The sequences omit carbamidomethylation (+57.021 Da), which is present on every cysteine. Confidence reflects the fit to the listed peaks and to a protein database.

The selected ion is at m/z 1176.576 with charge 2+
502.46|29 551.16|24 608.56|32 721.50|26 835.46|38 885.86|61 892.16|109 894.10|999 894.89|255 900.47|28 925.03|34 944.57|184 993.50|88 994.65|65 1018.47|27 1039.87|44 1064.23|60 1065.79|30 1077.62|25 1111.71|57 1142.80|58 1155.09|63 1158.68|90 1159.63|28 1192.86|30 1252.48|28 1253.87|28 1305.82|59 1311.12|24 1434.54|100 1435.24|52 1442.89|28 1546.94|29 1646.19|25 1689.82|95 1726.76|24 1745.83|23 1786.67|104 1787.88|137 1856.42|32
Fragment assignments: 721.50 [y6], 835.46 [y7], 892.16 [y8], 993.50 [y9], 1305.82 [y12], 1434.54 [y13], 1689.82 [y16], 1786.67 [y17], 894.10 [y17 2+], 944.57 [y18 2+], 900.47 [b9-H2O], 1726.76 [b17-H2O], 994.65 [y9 M+1]
Putative peptide: SETFTPPSAEIQATGNIQYAAR (99%)
Molecular formula: C102H158N28O36 | Calculated mass: 2351.1394 Da | Explained intensity: 59% | Bonds covered: 9 of 21 | Protein: GMC oxidoreductase (M408DRAFT_23834, A0A0C3B8J7) | Residues: 175-196 | Organism: Serendipita vermifera | Order not fixed by the main ion series: S1-F4, P7-A9, I11-A13, I17-R22

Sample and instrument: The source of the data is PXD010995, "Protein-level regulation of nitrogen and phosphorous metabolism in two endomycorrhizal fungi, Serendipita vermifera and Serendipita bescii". Taxonomy: Serendipita vermifera MAFF 305830. Sample details: method: 2D LC-MS/MS, LTQ Orbitrap. Proteolysis was carried out with trypsin. Low-resolution MS/MS; allow 0.5 m/z on fragment masses.